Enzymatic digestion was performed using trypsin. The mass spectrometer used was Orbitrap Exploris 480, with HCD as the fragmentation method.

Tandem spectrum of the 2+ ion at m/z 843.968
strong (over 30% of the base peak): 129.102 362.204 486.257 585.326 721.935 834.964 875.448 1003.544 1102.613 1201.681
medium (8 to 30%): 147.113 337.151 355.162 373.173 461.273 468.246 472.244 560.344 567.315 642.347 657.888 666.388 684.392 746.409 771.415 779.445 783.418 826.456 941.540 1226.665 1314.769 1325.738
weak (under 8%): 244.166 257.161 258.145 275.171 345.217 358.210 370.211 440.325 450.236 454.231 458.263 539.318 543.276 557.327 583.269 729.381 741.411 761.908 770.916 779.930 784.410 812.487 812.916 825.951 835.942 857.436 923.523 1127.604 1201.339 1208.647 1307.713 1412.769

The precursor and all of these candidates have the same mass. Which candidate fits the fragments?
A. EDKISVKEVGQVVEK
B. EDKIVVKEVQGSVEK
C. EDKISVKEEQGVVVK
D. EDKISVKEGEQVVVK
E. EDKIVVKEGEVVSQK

E = EDKIVVKEGEVVSQK. Compare the matched b and y ions: 9 for A, 17 for B, 9 for C, 9 for D and 25 for E.

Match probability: 0.99
Marked peaks: 834.964 is prec-H2O(2+); 1201.681 is y11; 1102.613 is y10; 1003.544 is y9; 129.102 is y1-H2O; 486.257 is b4; 721.935 is y13(2+); 362.204 is y3; 875.448 is y8; 585.326 is b5; 468.246 is b4-H2O; 684.392 is b6; 746.409 is y7; 373.173 is b3; 461.273 is y4; 567.315 is b5-H2O; 1325.738 is b12; 1314.769 is y12; 355.162 is b3-H2O; 666.388 is b6-H2O; 657.888 is y12(2+); 147.113 is y1; 1226.665 is b11; 560.344 is y5; 779.445 is y14(2+); 941.540 is b8; 1412.769 is b13; 557.327 is a5; 812.487 is b7; 258.145 is y2-NH3; 770.916 is b14(2+); 275.171 is y2; 857.436 is y8-H2O; 1127.604 is b10; 729.381 is y7-NH3; 923.523 is b8-H2O; 1307.713 is b12-H2O; 458.263 is a4; 1208.647 is b11-H2O; 440.325 is int KIVV; 257.161 is y2-H2O; 761.908 is b14-H2O(2+)